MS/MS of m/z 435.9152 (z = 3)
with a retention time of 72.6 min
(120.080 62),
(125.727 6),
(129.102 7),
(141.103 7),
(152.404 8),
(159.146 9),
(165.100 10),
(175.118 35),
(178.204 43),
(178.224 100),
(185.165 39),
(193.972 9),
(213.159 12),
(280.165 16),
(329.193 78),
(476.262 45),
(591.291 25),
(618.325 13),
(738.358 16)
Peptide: LVK(+114.04)LFDFPGR
Certainty: almost certain, 99%
Calculated mass: 1304.7241 Da
Precursor error: -0.3 ppm
Intensity explained: 62%
Source protein: Protein RCC2 (RCC2, Q9P258)
Residues: 375-384
Precursor neutral mass: 1304.724 Da
Residues whose order the peaks leave open: L1-V2, K3-L4, P8-G9
Ions assigned:
(120.080 62) immonium F,
(125.727 6) ?,
(129.102 7) ?,
(141.103 7) ?,
(152.404 8) ?,
(159.146 9) ?,
(165.100 10) y3++,
(175.118 35) y1,
(178.204 43) ?,
(178.224 100) ?,
(185.165 39) a2,
(193.972 9) ?,
(213.159 12) b2,
(280.165 16) ?,
(329.193 78) y3,
(476.262 45) y4,
(591.291 25) y5,
(618.325 13) int(K(+114.04)LFD),
(738.358 16) y6

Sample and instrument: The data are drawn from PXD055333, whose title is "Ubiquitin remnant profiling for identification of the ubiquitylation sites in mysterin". organism=Homo sapiens. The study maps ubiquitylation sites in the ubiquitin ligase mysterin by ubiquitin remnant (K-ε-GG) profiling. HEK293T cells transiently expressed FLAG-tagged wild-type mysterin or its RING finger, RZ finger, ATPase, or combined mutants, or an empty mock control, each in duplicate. Sample details: strain: HEK293T; material: cells; genotype: mysterin RING finger and RZ finger mutant (H4014N/H4509A) overexpression; extract: K-ε-GG ubiquitin remnant peptide enrichment. The enzyme used for digestion was trypsin. How were the spectra acquired? On Orbitrap Fusion Lumos, using HCD.